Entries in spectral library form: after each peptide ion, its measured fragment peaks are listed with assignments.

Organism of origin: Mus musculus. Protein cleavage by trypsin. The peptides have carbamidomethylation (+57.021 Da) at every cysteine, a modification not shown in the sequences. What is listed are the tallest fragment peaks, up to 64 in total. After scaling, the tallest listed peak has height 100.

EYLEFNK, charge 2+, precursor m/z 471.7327
101.07 10
102.06 14 a(1)
110.07 18
120.08 58 immonium F
129.07 5
129.10 86 y(1)-H2O
130.05 8
130.09 28 y(1)-NH3
131.08 9
133.09 13
136.08 100 immonium Y
143.12 8
147.08 11
147.11 45 y(1)
155.07 12
157.13 25
159.08 12
159.09 19
160.04 11
173.13 34
175.12 36
178.06 11
183.15 8
185.12 17
185.13 8
185.17 5
187.15 9
197.13 7
199.18 19
201.13 9
202.09 12
215.14 13
226.12 24
227.18 17
233.17 12
239.09 5
243.14 28
244.13 16
244.17 9
247.11 89
249.16 9
251.15 5
261.16 46 y(2)
262.12 13
265.12 55 a(2)
275.11 9
277.12 8
288.20 25
293.12 10 b(2)
307.18 8
360.20 5
388.19 12
391.21 9
408.23 64 y(3)
461.28 9
510.26 8
519.26 35 y(4)-H2O
537.27 62 y(4)
568.29 8
608.35 9
613.35 9
650.35 46 y(5)
659.29 5
754.38 9
Probability correct: 99%

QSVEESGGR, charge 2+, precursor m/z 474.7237
101.07 7 a(1)
102.06 20 immonium E
110.07 31
120.08 5
127.09 12
129.10 8
130.09 3
147.11 8
158.09 6 y(1)-NH3
173.13 3
175.12 13 y(1)
178.05 4
183.11 20
183.15 4
188.60 3 y(4)^2
199.07 5 b(2)-NH3
201.12 20 internal VE-CO
207.09 8
210.03 13
211.11 4 internal VE-H2O
213.09 3
229.12 25 internal VE
232.14 9 y(2)
241.08 14 internal EE-H2O
250.09 5
252.13 20
259.09 16 internal EE
260.20 8
262.94 5
270.15 14
273.07 5
280.13 20
289.16 37 y(3)
296.93 9
298.14 16 b(3)-NH3
299.63 8
308.64 6 y(6)-H2O^2
313.79 4
315.64 4
323.79 7
328.11 5
333.19 3
358.16 5 internal VEE
376.19 100 y(4)
399.19 3
427.03 6
427.18 11 b(4)-NH3
441.17 3
442.16 3
473.03 23
477.20 10
487.23 13 y(5)-H2O
493.22 8
494.73 6
505.24 75 y(5)
590.32 7
598.26 7
616.27 24 y(6)-H2O
630.28 5
634.28 46 y(6)
701.35 6
718.37 4
891.38 3
931.41 5
Probability correct: 99%

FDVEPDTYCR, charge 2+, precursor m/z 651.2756
101.07 10
110.07 43
120.08 62 immonium F
129.10 23
130.07 17
130.09 11
136.08 16 immonium Y
141.10 7
147.11 21
159.09 6
166.06 15
169.10 10
170.06 8
173.13 6
175.12 17 y(1)
178.06 6
183.12 6
183.15 10
187.11 9
201.12 18
202.09 5
203.10 15
210.03 7
211.15 6
213.09 5
215.11 7
217.10 11
220.11 9
223.16 28
229.12 16
235.11 18 a(2)
237.14 28
251.15 37
260.20 5
263.10 64 b(2)
291.04 14
332.21 8
334.18 12 a(3)
335.15 5 y(2)
362.17 21 b(3)
363.18 6
406.17 19 y(6)^2
406.68 8
565.85 7
594.30 7
599.26 27 y(4)
600.36 7
644.36 5
653.36 32
712.43 9
714.31 7
811.34 100 y(6)
841.50 6
887.52 6
933.44 8
940.38 19 y(7)
956.53 7
1039.46 8 y(8)
1040.48 7
1046.52 9
1055.57 26
1062.64 14
1063.66 7
1168.68 7
Probability correct: 99%

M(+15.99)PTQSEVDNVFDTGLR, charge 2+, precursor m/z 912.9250
101.07 23 immonium Q
136.08 40
175.12 35 y(1)
181.10 61 b(2)-CH4SO
217.10 15 a(2)
226.12 13
230.11 24 internal TQ
245.10 79 b(2)
246.16 22
254.11 20
282.15 12 b(3)-CH4SO
284.11 12
285.16 13
325.19 14
327.17 13
328.13 12 b(3)-H2O
337.15 68
345.22 22 y(3)
346.15 16 b(3)
365.15 20
384.23 11
406.17 13
408.22 32
410.21 17
434.17 17
436.22 52
446.27 86 y(4)
456.19 14 b(4)-H2O
474.20 11 b(4)
494.30 17
561.30 28 y(5)
563.22 18
575.83 12
576.34 12
599.28 34
657.36 57
658.34 24
675.35 12
698.35 18
708.37 63 y(6)
781.88 18 y(14)-H2O^2
807.44 22 y(7)
830.43 11
839.41 11 y(15)^2
839.91 13 y(15)^2 iso1
840.40 11
872.42 19
880.93 66 precursor-CH4SO^2
903.92 12 precursor-H2O^2
904.42 25 precursor-NH3^2
921.48 42 y(8)
927.48 100
998.52 33
1036.51 74 y(9)
1111.60 20
1135.58 53 y(10)
1150.65 90
1210.67 17
1264.62 32 y(11)
1351.65 68 y(12)
1373.74 17
1462.67 14 y(13)-NH3
1479.71 17 y(13)
1580.75 14 y(14)
Probability correct: 99%

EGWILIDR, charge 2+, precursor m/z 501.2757
102.06 7 a(1)
120.08 52
123.08 4
129.10 23
130.07 7
130.09 8
133.09 12
136.08 14
147.11 6
159.08 9 a(2)
159.09 77 immonium W
169.06 7 b(2)-H2O
170.06 4
173.13 21
175.12 43 y(1)
185.17 29
186.13 4
187.07 4 b(2)
187.09 24
187.11 13
197.13 4
199.18 12 internal IL-CO
201.13 11
213.16 14
219.15 3
222.15 5
227.18 7 internal IL
244.11 4
255.15 10
261.16 10
272.18 21
273.12 4 y(2)-NH3
289.65 3
290.15 15 y(2)
291.05 3
299.07 5
300.18 4
301.10 32
327.15 7
355.14 18 b(3)-H2O
373.16 9 b(3)
393.31 3
403.23 46 y(3)
404.24 8
415.20 3
440.23 14
441.24 4
457.25 14
468.24 9
473.75 4
499.29 3 y(4)-NH3
516.31 100 y(4)
554.28 8
571.30 31
572.31 9
613.37 4
629.40 46 y(5)
650.28 4
653.35 4
670.37 15
675.36 5
682.50 4
788.43 13
946.50 7
Probability correct: 99%